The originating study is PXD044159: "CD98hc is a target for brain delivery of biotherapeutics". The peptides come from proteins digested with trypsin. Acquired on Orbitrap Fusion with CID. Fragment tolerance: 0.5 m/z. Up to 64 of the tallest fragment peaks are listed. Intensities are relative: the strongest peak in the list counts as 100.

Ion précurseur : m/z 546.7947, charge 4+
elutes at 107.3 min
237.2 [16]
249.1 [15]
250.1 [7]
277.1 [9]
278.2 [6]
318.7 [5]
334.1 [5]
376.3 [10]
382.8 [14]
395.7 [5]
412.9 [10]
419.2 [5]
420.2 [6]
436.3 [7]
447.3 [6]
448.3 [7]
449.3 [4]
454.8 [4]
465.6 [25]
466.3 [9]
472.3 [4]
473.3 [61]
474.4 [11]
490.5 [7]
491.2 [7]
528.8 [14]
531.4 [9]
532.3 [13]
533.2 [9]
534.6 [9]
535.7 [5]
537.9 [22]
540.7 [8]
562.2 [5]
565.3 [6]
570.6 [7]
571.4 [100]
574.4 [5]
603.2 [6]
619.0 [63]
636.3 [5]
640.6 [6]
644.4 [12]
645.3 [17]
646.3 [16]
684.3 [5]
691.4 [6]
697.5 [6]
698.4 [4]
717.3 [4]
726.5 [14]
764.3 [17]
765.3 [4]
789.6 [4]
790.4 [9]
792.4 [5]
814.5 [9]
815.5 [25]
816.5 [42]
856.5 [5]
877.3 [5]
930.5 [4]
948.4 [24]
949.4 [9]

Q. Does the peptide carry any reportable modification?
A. Yes, the following: carbamidomethylation on C11 and a TMT 6/10/11-plex tag on K18.

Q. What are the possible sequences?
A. TYITDPVSAPC(cam)APPLQPK(tmt)
Confidence in the match: confident, 99%
Other candidates: n/a

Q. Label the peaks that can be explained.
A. 237.2 (a2 or y2 2+), 376.3 (y1), 473.3 (y2), 474.4 (y2 isotope), 619.0 (y9 2+), 691.4 (b6), 790.4 (b7), 792.4 (b15 2+), 856.5 (b16 2+), 877.3 (b8), 930.5 (b9-H2O), 948.4 (b9), 949.4 (b9 isotope)

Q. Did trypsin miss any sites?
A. None.

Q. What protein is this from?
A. Lipoma-preferred partner (LPP, Q93052), residues 354 to 371.